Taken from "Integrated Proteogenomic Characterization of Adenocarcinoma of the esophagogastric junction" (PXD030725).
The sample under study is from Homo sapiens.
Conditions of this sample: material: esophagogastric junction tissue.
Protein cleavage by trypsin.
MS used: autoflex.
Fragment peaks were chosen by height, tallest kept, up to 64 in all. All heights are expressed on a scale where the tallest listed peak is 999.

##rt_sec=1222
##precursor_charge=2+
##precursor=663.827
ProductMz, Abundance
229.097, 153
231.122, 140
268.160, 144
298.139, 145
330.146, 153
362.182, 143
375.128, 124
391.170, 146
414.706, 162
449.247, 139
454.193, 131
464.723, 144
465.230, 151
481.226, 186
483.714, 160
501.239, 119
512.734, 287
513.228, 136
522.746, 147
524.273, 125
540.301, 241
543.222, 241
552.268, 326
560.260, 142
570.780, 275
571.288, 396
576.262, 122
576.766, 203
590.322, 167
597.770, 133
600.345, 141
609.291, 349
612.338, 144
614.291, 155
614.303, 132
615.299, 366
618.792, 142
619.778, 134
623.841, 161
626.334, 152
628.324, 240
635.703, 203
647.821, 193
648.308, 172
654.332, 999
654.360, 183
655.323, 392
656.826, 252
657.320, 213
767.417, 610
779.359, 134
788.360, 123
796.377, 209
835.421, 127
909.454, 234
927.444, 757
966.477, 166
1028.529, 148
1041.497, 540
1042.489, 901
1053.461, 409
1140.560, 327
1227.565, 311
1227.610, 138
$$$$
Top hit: VSVNC(+57.02)LDQHVR (99%)
PTMs: carbamidomethylation on C5
Molecular formula: C54H91N19O18S
Matched intensity: 38%
Bonds covered: 9 of 10
From protein: Acetyl-coenzyme A synthetase 2-like, mitochondrial (ACSS1, Q9NUB1)
Precursor neutral mass: 1325.639 Da
Termini: one end was not made by the enzyme
What each peak is: y5 (654.33), y7 (927.44), y6 (767.42), y8 (1041.50), b9 (1053.46), prec-NH3²⁺ (655.32), y9 (1140.56), y8-NH3²⁺ (512.73), y9²⁺ (570.78), b5-NH3 (543.22), y7-H2O (909.45), b10²⁺ (576.77), b5 (560.26), y10 (1227.61), y10²⁺ (614.30), b7 (788.36)